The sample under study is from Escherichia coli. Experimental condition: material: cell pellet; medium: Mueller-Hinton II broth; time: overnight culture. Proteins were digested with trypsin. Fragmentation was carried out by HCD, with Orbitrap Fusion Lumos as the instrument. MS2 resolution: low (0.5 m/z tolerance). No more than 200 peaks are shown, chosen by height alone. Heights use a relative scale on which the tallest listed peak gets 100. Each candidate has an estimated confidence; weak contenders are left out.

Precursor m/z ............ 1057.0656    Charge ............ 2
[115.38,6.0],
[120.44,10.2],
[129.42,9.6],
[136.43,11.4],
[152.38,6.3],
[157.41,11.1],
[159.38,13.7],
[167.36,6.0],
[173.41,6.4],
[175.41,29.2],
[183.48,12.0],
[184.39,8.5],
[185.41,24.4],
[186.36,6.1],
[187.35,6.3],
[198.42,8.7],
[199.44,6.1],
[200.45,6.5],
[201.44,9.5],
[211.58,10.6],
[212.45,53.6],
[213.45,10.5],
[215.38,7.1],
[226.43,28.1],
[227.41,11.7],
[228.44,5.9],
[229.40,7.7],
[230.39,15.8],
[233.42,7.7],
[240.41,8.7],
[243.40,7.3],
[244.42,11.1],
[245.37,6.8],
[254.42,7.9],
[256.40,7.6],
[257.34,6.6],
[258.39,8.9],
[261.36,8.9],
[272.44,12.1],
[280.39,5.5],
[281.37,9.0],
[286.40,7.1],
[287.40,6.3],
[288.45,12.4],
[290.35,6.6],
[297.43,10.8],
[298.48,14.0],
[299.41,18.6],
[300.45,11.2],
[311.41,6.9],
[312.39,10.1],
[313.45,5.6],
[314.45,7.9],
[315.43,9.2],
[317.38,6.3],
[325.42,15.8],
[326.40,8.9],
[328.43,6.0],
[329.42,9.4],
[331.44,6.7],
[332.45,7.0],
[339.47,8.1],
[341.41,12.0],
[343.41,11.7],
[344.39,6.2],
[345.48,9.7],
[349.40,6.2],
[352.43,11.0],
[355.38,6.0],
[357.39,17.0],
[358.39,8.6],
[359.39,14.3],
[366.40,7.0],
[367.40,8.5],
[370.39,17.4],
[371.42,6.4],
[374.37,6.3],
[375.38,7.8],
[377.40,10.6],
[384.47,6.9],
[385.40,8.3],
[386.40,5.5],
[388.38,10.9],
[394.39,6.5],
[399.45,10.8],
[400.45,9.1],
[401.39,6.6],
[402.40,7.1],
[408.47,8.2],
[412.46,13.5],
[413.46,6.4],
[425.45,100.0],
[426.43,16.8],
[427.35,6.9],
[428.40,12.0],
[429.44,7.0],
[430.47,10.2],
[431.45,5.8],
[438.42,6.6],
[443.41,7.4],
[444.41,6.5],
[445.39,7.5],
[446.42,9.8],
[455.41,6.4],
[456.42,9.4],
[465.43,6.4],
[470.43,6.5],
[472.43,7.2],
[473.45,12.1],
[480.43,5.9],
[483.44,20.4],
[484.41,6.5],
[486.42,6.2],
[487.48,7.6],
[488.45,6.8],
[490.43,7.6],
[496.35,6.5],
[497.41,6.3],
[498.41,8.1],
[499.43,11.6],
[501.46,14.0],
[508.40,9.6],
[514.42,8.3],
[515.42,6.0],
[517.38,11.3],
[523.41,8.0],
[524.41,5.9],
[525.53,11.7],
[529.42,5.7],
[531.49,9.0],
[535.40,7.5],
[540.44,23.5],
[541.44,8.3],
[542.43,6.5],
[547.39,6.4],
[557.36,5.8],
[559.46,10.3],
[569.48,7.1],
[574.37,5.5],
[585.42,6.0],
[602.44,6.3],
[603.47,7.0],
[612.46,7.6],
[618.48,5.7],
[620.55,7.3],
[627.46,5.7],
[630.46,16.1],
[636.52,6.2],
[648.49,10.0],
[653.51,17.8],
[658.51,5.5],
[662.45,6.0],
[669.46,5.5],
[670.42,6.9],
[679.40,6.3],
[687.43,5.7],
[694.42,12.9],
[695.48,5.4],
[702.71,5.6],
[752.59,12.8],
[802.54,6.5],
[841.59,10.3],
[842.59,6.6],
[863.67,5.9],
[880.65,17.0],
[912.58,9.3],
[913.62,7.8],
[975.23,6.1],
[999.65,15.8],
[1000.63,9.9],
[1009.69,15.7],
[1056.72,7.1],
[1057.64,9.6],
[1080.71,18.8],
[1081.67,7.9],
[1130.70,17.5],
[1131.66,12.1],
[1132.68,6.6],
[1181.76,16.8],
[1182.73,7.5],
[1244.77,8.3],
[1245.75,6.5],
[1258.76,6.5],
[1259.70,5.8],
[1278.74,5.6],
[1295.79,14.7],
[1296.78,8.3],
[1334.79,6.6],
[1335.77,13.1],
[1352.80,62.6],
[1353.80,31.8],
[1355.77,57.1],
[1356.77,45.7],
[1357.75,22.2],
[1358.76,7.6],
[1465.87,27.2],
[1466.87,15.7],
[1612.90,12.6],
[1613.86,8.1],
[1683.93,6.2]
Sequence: TGISAAFLGNTAEQVIDHLR
Est. probability: 0.90
PTMs: none
Molecular formula: C92H149N27O30
Error: +9.6 ppm
Matched intensity: 28%
Cleavages seen: 15 of 19
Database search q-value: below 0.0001
From protein: Universal stress protein E (uspE, P0AAC2)
Protein positions: 274-293
Protein's organism: Escherichia coli
Fragment matches: [(288.45, "y2"), (359.39, "b4"), (402.40, "a5"), (425.45, "y3"), (426.43, "y3+i"), (430.47, "b5"), (473.45, "a6"), (483.44, "b6-H2O"), (501.46, "b6"), (523.41, "y4-NH3"), (540.44, "y4"), (541.44, "y4+i"), (620.55, "a7"), (630.46, "b7-H2O"), (636.52, "y5-NH3"), (648.49, "b7"), (653.51, "y5"), (752.59, "y6"), (863.67, "y7-NH3"), (880.65, "y7"), (1009.69, "y8"), (1080.71, "y9"), (1081.67, "y9+i"), (1181.76, "y10"), (1182.73, "y10+i"), (1278.74, "y11-NH3"), (1295.79, "y11"), (1296.78, "y11+i"), (1334.79, "y12-H2O"), (1335.77, "y12-NH3"), (1352.80, "y12"), (1353.80, "y12+i"), (1465.87, "y13"), (1466.87, "y13+i"), (1612.90, "y14"), (1613.86, "y14+i"), (1683.93, "y15")]